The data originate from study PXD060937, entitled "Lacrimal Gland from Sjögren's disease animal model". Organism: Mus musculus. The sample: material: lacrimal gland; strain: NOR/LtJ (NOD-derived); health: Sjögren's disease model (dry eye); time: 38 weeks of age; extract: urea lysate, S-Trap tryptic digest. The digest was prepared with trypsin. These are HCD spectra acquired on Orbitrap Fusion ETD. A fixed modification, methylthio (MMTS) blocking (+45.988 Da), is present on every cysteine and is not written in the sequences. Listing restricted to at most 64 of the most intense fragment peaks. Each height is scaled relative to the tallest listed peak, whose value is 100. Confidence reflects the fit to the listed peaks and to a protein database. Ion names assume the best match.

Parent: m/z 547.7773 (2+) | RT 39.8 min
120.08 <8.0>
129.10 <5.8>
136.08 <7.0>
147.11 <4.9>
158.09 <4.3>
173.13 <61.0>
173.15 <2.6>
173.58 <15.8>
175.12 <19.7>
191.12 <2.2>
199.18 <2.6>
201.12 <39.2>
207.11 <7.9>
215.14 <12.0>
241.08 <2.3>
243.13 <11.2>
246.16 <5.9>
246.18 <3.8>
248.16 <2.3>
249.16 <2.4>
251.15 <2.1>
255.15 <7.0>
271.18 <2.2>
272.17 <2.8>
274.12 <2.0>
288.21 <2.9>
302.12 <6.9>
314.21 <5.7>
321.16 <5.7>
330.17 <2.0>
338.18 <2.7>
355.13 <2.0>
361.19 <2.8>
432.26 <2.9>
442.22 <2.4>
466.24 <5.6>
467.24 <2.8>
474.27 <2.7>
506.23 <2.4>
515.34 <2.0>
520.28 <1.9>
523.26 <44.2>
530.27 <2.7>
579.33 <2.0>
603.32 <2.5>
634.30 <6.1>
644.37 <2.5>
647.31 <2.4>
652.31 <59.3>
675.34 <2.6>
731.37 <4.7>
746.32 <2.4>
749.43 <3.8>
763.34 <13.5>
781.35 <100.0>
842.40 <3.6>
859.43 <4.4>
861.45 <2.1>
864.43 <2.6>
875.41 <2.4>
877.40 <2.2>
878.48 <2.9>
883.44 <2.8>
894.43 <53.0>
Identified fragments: y7+ (781.35) | a2+ (173.13) | y6+ (652.31) | y8+ (894.43) | y5+ (523.26) | b2+ (201.12) | y1+ (175.12) | y7-H2O+ (763.34) | internal IE-CO (215.14) | internal IE (243.13) | imm. Y (136.08) | y6-H2O+ (634.30) | b3+ (314.21) | y2-NH3+ (321.16) | y4+ (466.24) | y1-NH3+ (158.09) | y2+ (338.18) | y5-NH3+ (506.23) | y8-NH3+ (877.40)
Proposed peptide: SLIEEGGAYR
Est. probability: 0.99
Formula: C47H75N13O17
Calculated mass: 1093.5404 Da
Backbone bonds with an ion: 7 of 9
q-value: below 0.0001
Protein's organism: Mus musculus
Neutral mass: 1093.540 Da
Residues the ladder does not order: S1-L2, G7-A8